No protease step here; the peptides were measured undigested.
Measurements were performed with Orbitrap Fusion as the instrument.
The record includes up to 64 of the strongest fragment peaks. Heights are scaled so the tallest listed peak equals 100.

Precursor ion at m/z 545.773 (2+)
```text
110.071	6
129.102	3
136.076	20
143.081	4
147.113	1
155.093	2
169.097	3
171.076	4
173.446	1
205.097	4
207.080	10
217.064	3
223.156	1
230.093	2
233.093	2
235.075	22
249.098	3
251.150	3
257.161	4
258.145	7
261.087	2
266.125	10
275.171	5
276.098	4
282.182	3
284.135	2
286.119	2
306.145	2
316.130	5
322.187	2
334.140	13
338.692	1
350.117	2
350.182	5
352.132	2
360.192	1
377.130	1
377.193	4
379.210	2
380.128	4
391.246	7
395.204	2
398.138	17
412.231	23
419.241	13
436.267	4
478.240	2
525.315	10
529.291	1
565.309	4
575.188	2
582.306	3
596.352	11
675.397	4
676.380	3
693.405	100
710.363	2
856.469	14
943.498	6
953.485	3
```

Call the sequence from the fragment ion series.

For the precursor at m/z 545.773 in charge state 2+, the neutral mass is 1089.531 Da.

With water plus a proton (19.018) as the starting point, the y ladder from the C-terminus reads:
y1 147.113: +128.095 = K
y2 275.171: +128.058 = Q
y3 412.231: +137.060 = H
y4 525.315: +113.084 = L/I
y5 596.352: +71.037 = A
y6 693.405: +97.053 = P
y7 856.469: +163.064 = Y
y8 943.498: +87.029 = S
Final y -> MH+: 147.04 = M(+15.99)

Start at 1.007 (a proton) and follow the b series from the N-terminus:
b2 235.075: +234.068 = a gap that fits C + M, or M(+15.99) + S (order open)
b3 398.138: +163.063 = Y

M(+15.99)SYPALHQK is the matched peptide, and its calculated mass is 1089.528 Da. These steps cannot tell L from I.

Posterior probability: 99%
Peaks accounted for:
693.405	y6
412.231	y3
235.075	b2
136.076	imm. Y
398.138	b3
856.469	y7
419.241	internal-PALH
334.140	b3-CH4SO
596.352	y5
207.080	a2
266.125	internal-HQ
525.315	y4
258.145	y2-NH3
110.071	imm. H
943.498	y8
275.171	y2
171.076	b2-CH4SO
380.128	b3-H2O
257.161	y2-H2O
282.182	internal-PAL
169.097	internal-PA
676.380	y6-NH3
129.102	y1-H2O
251.150	internal-LH
217.064	b2-H2O
379.210	internal-LHQ
395.204	y3-NH3
322.187	internal-ALH
147.113	y1
338.692	y6-NH3^2+
223.156	internal-LH-CO